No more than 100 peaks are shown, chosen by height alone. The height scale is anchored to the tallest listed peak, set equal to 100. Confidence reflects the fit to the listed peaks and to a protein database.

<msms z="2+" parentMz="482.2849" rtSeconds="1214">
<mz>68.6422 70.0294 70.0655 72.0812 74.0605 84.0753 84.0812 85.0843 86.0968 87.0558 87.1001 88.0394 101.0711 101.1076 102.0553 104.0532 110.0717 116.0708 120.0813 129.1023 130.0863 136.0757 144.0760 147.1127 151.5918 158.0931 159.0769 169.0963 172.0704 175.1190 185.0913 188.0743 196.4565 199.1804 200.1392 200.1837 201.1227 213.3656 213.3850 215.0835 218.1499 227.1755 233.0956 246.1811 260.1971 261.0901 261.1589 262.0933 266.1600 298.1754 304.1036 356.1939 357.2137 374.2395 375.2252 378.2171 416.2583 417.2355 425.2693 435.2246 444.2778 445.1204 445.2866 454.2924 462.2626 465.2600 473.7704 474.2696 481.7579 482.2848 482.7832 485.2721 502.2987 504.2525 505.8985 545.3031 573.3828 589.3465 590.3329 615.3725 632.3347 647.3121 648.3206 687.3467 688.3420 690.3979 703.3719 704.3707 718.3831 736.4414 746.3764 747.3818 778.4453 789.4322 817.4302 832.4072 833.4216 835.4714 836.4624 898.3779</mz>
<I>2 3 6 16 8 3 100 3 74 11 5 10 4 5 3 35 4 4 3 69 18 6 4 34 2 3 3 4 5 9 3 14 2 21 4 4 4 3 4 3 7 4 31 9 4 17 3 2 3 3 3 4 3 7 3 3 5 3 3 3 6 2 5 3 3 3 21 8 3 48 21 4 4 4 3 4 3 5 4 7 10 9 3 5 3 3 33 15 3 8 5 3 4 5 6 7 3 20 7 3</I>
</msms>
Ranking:
* KGYLQNIK (prob. 99%)
Modifications: none; Molecular formula: C44H74N12O12; Calculated monoisotopic mass: 962.5549 Da; Precursor mass error: +0.3 ppm; Intensity explained: 51%
Fragment assignments: 147.1127 y1+ | 260.1971 y2+ | 374.2395 y3+ | 502.2987 y4+ | 778.4453 y6+ | 835.4714 y7+ | 590.3329 b5+ | 129.1023 y1-H2O+ | 130.0863 y1-NH3+ | 357.2137 y3-NH3+ | 485.2721 y4-NH3+ | 169.0963 b2-NH3+ | 687.3467 b6-NH3+ | 101.1076 a1+ | 473.7704 precursor-NH3++ | 482.2848 precursor++ | 356.1939 int. LQN | 84.0812 imm K-NH3 | 86.0968 imm L/I | 87.0558 imm N | 101.0711 imm Q | 136.0757 imm Y | 85.0843 imm K-NH3 13C | 87.1001 imm L/I 13C | 474.2696 precursor-NH3++ 13C | 482.7832 precursor++ 13C

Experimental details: Derived from Maribacter sp. MAR_2009_72. Recorded for this sample: strain: MAR_2009_72 (DSM 29384); material: cells; medium: HaHa_100V with 0.3 g/L casamino acids; treatment: galactose; dose: 2 g/L; time: harvest at OD600 0.25. Peptides were generated by digestion with trypsin. Instrument and fragmentation method: Q Exactive HF, HCD.